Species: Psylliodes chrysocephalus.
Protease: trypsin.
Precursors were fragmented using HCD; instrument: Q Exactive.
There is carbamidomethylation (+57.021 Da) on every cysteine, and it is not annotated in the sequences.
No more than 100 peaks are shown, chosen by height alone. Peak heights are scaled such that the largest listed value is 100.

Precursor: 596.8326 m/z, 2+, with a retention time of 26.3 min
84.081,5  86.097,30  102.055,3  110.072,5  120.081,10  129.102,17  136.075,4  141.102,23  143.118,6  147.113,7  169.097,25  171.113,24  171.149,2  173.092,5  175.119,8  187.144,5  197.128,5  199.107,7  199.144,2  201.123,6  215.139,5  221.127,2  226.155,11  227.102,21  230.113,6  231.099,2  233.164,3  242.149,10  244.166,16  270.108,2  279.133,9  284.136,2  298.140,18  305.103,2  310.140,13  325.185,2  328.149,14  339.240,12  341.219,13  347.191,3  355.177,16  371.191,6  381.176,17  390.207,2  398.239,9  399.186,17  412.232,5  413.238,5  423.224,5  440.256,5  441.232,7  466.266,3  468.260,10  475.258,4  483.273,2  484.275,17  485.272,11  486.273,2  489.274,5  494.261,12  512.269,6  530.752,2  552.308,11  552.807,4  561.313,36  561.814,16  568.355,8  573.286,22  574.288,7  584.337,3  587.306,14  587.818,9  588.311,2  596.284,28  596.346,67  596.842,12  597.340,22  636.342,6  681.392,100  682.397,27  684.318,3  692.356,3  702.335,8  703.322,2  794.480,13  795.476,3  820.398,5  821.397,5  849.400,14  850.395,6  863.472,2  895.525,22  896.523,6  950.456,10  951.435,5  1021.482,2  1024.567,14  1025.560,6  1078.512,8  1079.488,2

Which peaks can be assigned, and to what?
immonium K-NH3 84.08, immonium L/I 86.10, immonium E 102.06, y1-H2O+ 129.10, a2+ 141.10, y1+ 147.11, b2+ 169.10, int TI-CO 187.14, int PV 197.13, int PE-CO 199.11, int TI 215.14, y2-H2O+ 226.16, int PE 227.10, int ET 231.10, y2+ 244.17, b3+ 298.14, int PET-H2O 310.14, int PET 328.15, y3+ 341.22, a4+ 371.19, b4-H2O+ 381.18, y4+ 398.24, b4+ 399.19, int PETI 441.23, a5+ 484.28, y5+ 485.27, y5+ iso1 486.27, b5-H2O+ 494.26, b5+ 512.27, y11-H2O++ 552.31, y11-H2O++ iso1 552.81, y11++ 561.31, y11++ iso1 561.81, y6+ 584.34, y7+ 681.39, y7+ iso1 682.40, y8+ 794.48, y8+ iso1 795.48, y9+ 895.53, y9+ iso1 896.52, y10+ 1024.57

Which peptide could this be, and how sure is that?
APETIPVSGPPK (confidence 0.99)

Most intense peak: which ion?
The peak at m/z 681.392 is y7+: the last 7 residues (PVSGPPK), charge 1+.

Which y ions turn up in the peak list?
y1, y2, y3, y4, y5, y6, y7, y8, y9, y10 and y11.

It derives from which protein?
Glycogenin (PSYICH_LOCUS4187, A0A9P0CGW5), residues 520 to 531.

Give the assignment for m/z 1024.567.
For m/z 1024.567, the assignment is y10+: the last 10 residues (ETIPVSGPPK), charge 1+.